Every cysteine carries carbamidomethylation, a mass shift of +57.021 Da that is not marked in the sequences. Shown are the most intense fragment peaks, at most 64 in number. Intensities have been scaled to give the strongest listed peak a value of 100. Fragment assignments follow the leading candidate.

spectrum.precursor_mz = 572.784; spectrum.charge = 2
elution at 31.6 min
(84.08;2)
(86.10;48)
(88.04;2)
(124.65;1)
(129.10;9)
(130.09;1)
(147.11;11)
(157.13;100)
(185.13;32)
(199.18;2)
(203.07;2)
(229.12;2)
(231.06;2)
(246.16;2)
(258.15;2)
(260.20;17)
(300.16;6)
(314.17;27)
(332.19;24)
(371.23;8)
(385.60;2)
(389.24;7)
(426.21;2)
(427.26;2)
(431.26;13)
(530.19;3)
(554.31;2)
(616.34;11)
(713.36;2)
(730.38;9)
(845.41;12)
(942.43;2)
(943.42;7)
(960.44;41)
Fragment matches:
  157.13 a2+
  86.10 imm. L/I
  960.44 y9+
  185.13 b2+
  332.19 y3+
  431.26 y4+
  845.41 y8+
  616.34 y6+
  147.11 y1+
  730.38 y7+
  129.10 y1-H2O+
  943.42 y9-NH3+
  300.16 b3+
  84.08 imm. K-NH3
  229.12 int(ID)
  258.15 y2-NH3+
  231.06 int(DD)
  88.04 imm. D
  203.07 int(DD-CO)
  942.43 y9-H2O+
  130.09 y1-NH3+
Candidate: AIDDNGQVGQK, 99%
Bonds covered: 7 of 10
Taxon: Pseudomonas aeruginosa

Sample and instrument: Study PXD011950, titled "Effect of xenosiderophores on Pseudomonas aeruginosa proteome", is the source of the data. The sample analysed here came from Pseudomonas aeruginosa PAO1. The study asks how Pseudomonas aeruginosa changes its proteome when it senses siderophores made by other microbes (xenosiderophores). PAO1 was grown under iron starvation with or without different xenosiderophores, and cell lysates were analysed by shotgun proteomics in biological triplicates. Sample conditions: strain: PAO1; material: cell lysate; medium: iron-starvation medium. The protease here was trypsin. Data were collected on Q Exactive.